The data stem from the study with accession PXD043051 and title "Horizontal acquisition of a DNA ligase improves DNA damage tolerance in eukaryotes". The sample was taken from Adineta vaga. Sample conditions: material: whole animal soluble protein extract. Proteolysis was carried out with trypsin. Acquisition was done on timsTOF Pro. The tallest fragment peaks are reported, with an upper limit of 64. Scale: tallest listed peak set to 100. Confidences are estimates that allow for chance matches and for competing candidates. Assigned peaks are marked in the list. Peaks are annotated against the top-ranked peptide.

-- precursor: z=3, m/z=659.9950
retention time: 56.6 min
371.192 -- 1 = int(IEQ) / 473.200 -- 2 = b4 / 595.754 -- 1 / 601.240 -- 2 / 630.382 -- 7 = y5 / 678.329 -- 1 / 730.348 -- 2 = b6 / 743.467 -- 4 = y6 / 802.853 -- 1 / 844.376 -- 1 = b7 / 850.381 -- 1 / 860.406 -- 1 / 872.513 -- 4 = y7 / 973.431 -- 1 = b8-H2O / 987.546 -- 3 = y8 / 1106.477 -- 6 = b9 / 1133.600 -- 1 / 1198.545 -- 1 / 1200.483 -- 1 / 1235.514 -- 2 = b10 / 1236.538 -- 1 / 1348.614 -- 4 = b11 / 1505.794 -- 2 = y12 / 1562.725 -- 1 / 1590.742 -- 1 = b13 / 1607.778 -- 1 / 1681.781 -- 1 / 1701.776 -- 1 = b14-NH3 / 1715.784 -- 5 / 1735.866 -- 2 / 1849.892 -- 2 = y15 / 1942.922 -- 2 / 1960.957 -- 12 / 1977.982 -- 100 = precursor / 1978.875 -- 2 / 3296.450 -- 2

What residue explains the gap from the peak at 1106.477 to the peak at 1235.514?
The observed gap, 129.037, agrees with the residue mass of glutamate (E), 129.043.

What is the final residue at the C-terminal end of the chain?
Lysine [K].

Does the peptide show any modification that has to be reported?
Nope.

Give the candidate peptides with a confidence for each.
KDNDEKNFDEIIEQIK
Reliability: secure, 99%

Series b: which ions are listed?
b4, b6, b7, b9, b10, b11 and b13.